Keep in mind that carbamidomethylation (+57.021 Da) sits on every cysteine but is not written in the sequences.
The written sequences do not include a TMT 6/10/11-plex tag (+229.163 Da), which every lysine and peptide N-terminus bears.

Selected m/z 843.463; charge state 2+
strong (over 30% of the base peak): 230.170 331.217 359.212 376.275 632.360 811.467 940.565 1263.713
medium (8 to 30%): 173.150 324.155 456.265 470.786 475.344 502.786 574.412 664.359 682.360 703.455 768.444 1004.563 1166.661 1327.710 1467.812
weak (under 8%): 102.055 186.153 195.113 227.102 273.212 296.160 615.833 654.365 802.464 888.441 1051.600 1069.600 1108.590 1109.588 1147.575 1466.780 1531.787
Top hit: EPPEPGM(ox)EVVK
Match probability: 0.99
Mods: oxidation on M7
Molecular formula: C69[13C]8H126N14[15N]2O23S
Theoretical neutral mass: 1684.9112 Da
Share of listed intensity explained: 87%
Bond coverage: 7 of 10
Protein match: Phosphoribosylformylglycinamidine synthase (Pfas, D4AB17)
Precursor neutral mass: 1684.911 Da
Residues the ladder does not order: P3-E4, P5-M7
Annotated peaks: 102.055 = immonium E; 230.170 = cleaved tag; 324.155 = internal PPE; 331.217 = a1; 359.212 = b1; 376.275 = y1; 456.265 = b2; 470.786 = y7-CH4SO(2+); 475.344 = y2; 502.786 = y7(2+); 574.412 = y3; 615.833 = y9(2+); 632.360 = y10-CH4SO(2+); 654.365 = a4; 664.359 = y10(2+); 682.360 = b4; 703.455 = y4; 811.467 = precursor-CH4SO(2+); 940.565 = y7-CH4SO; 1004.563 = y7; 1147.575 = b9-CH4SO; 1166.661 = y9-CH4SO; 1263.713 = y10-CH4SO; 1327.710 = y10

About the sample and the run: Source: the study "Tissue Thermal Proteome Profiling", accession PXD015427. Sample origin: Rattus norvegicus. Protein digestion was performed with trypsin. Instrument and fragmentation method: Q Exactive, HCD.